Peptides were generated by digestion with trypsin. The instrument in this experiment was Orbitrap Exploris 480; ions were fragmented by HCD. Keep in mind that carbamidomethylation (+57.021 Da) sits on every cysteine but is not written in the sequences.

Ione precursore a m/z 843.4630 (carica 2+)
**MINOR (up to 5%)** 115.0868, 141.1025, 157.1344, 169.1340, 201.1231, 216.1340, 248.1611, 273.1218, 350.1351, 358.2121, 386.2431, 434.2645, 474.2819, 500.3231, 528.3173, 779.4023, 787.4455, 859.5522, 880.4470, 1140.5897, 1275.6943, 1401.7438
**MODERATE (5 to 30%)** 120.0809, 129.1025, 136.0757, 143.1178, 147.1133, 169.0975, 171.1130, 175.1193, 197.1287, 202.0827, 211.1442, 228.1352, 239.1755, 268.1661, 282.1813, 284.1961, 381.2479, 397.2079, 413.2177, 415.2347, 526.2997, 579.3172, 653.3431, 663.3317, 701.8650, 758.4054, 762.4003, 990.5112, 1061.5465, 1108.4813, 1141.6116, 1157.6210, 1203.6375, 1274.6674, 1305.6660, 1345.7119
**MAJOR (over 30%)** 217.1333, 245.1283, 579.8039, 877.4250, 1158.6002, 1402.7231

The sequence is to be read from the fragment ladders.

For the precursor at m/z 843.4630 in charge state 2+, the neutral mass is 1684.911 Da.

y ladder, read from the C-terminal end, beginning with water plus a proton (19.018):
y1 147.1133: +128.0955 = K
y2 248.1611: +101.0478 = T
y4 434.2645: +186.1034 = a mass that would fit S + V
y6 663.3317: +229.0672 = a mass that would fit D + N
y7 762.4003: +99.0686 = V
y8 877.4250: +115.0247 = perhaps D
y9 990.5112: +113.0862 = L/I
y10 1061.5465: +71.0353 = A
y11 1158.6002: +97.0537 = P
y12 1305.6660: +147.0658 = F
y13 1402.7231: +97.0571 = P
From the end of the y ladder to the whole peptide (MH+): 283.20 = a stretch that the mass alone does not identify

Reading the b ions from the N-terminus, with a proton (1.007) as the start:
b2 171.1130: +170.1057 = a mass that would fit A + V, or G + L/I
b3 284.1961: +113.0831 = L/I
b4 381.2479: +97.0518 = P
b5 528.3173: +147.0694 = F

Together the steps give {170.1057}LPFPAL{115.0247}V{229.0672}{186.1034}TK, with each open stretch written as its mass. L stands for leucine or isoleucine, which have the same mass.

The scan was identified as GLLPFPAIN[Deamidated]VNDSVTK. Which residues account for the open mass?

GL weighs 170.106, for the gap of 170.1057.
N[Deamidated] weighs 115.027, for the gap of 115.0247.
ND weighs 229.070, for the gap of 229.0672.
SV weighs 186.100, for the gap of 186.1034.
The whole peptide comes to 1684.904 Da, against 1684.911 measured.

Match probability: 99%
Annotation:
- 1158.6002: y11
- 217.1333: internal-PF-CO
- 579.8039: y11++
- 1402.7231: y13
- 877.4250: y8
- 245.1283: internal-PF
- 701.8650: y13++
- 171.1130: b2
- 762.4003: y7
- 990.5112: y9
- 143.1178: a2
- 169.0975: internal-PA
- 284.1961: b3
- 758.4054: y14++
- 1305.6660: y12
- 1061.5465: y10
- 381.2479: b4
- 120.0809: imm. F
- 653.3431: y12++
- 129.1025: y1-H2O
- 663.3317: y6
- 413.2177: internal-PFPA
- 282.1813: internal-PAI
- 397.2079: internal-PAIN[Deamidated]
- 526.2997: internal-PFPAI
- 211.1442: internal-LP
- 147.1133: y1
- 434.2645: y4
- 248.1611: y2
- 528.3173: b5
- 358.2121: internal-LPF
- 141.1025: internal-PA-CO
- 201.1231: internal-VT
- 1140.5897: y11-H2O
- 500.3231: a5